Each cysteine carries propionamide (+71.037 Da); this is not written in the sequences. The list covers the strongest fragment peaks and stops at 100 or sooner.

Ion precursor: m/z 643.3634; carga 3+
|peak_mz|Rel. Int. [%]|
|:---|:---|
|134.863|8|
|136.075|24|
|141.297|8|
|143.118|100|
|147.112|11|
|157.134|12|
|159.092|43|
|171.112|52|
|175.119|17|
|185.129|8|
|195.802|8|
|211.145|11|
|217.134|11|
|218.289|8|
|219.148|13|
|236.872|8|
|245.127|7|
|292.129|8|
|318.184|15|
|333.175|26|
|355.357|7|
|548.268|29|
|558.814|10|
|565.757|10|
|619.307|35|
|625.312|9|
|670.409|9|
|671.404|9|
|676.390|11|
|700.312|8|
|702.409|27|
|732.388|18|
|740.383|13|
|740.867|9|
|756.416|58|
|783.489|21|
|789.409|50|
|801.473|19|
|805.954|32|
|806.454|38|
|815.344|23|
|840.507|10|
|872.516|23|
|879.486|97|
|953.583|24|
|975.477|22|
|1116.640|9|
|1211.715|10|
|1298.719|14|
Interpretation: AVFVGRPIIWGLASQGEK (firm)
Modified residues: none; Molecular formula: C90H142N24O23; Precursor mass error: +0.2 ppm; Bonds covered: 12 of 17; Protein match: (S)-2-hydroxy-acid oxidase (HAO1, E1BC79); Location: 310-327
Fragment assignments: 143.118 (a2), 147.112 (y1), 157.134 (internal-LA-CO), 159.092 (W immonium), 171.112 (b2), 185.129 (internal-LA), 211.145 (internal-PI), 318.184 (b3), 333.175 (y3), 548.268 (y5), 619.307 (y6), 732.388 (y7), 756.416 (y14^2), 789.409 (y8), 805.954 (y15^2), 806.454 (y15^2 M+1), 840.507 (b8), 879.486 (y16^2), 953.583 (b9), 975.477 (y9), 1298.719 (y12)
Apparently also in the isolation window: RPSANCDPFAVTEALIR [z=3] - 175.119 (y1), 702.409 (y6), 815.344 (b7), 872.516 (y8), 1116.640 (y10)

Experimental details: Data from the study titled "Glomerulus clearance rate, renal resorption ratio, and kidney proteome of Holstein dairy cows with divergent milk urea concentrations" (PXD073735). Source organism: Bos taurus. Sample conditions: strain: German Holstein; material: kidney cortex and medulla; medium: total mixed ration, 15% crude protein. The peptides result from digestion with trypsin. Data acquired on Q Exactive HF.